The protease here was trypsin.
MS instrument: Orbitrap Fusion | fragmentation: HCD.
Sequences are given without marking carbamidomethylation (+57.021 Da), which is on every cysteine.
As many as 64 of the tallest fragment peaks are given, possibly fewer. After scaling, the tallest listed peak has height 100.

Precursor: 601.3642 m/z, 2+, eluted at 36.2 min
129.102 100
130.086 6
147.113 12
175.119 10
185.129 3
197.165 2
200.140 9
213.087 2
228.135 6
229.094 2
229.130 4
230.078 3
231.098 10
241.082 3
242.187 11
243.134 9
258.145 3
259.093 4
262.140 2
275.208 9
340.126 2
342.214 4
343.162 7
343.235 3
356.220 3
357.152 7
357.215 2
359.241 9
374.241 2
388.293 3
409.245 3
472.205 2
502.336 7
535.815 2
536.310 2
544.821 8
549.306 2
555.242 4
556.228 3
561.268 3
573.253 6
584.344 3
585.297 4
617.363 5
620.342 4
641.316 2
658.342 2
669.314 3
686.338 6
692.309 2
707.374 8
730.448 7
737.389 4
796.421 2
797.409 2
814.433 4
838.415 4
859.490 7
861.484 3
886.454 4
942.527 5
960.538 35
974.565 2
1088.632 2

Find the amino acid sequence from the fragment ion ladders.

With m/z 601.3642 and charge 2+, the precursor has a neutral mass of 1200.714 Da.

Beginning at water plus a proton (19.018), read the y ions from the C-terminus:
y1 147.113: +128.095 = K
y2 275.208: +128.095 = K
y3 388.293: +113.085 = L/I
y4 502.336: +114.043 = N
y5 617.363: +115.027 = D
y6 730.448: +113.085 = L/I
y7 859.490: +129.042 = E
y8 960.538: +101.048 = T
y9 1088.632: +128.094 = K
Subtract the last y ion from the whole peptide (MH+): 113.09 = L/I

b-ion series, N-terminus onward, starting at 1.007 (a proton):
b2 242.187: +241.180 = perhaps K + L/I (order unknown)
b3 343.235: +101.048 = T
b 814.433: +471.198 = a gap, not read here
Subtracting water and the last b ion from MH+: 369.28 = a gap, not read here

The matching sequence is IKTEIDNIKK, which has a calculated mass of 1200.708 Da. The steps do not tell L from I, so the letters chosen there are not shown by the ladders.

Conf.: almost certain, 99%
Fragment ions: 129.102 -> y1-H2O, 130.086 -> y1-NH3, 147.113 -> y1, 242.187 -> b2, 275.208 -> y2, 343.162 -> int IDN, 343.235 -> b3, 357.215 -> y6-NH3^2, 388.293 -> y3, 472.205 -> int EIDN, 502.336 -> y4, 535.815 -> y9-H2O^2, 536.310 -> y9-NH3^2, 544.821 -> y9^2, 617.363 -> y5, 730.448 -> y6, 796.421 -> b7-H2O, 797.409 -> b7-NH3, 814.433 -> b7, 859.490 -> y7, 942.527 -> y8-H2O, 960.538 -> y8, 1088.632 -> y9